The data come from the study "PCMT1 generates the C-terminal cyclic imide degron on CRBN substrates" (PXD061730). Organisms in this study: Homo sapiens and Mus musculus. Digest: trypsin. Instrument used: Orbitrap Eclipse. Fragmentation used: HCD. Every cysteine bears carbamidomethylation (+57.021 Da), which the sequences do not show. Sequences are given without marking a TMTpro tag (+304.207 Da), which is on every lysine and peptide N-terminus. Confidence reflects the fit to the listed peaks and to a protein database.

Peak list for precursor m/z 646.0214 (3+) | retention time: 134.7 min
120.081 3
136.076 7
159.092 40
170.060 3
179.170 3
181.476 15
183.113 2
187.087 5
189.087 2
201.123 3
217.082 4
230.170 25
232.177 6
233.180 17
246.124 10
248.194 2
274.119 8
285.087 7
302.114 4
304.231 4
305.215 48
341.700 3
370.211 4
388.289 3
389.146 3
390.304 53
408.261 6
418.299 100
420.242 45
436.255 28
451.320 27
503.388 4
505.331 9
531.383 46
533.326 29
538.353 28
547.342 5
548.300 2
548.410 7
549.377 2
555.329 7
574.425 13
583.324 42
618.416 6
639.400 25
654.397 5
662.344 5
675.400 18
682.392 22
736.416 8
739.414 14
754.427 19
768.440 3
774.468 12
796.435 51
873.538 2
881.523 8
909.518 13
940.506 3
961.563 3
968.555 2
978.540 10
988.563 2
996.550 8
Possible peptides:
* MFVGGLSWDTSK [0.99]
Chemical formula: C76[13C]14H140N16[15N]4O24S
Calculated mass: 1935.0421 Da
Share of listed intensity explained: 46%
Bonds covered: 11 of 11
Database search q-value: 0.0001
Precursor neutral mass: 1935.042 Da
Peak annotations:
120.08,imm. F
159.09,imm. W
305.22,intact tag
389.15,SWD internal
408.26,a1
436.26,b1
451.32,y1
538.35,y2
555.33,a2
583.32,b2
639.40,y3
654.40,a3
682.39,b3
736.42,y4-H2O
739.41,b4
754.43,y4
768.44,a5
796.44,b5
881.52,a6
909.52,b6
940.51,y5
968.56,a7
978.54,b7-H2O
996.55,b7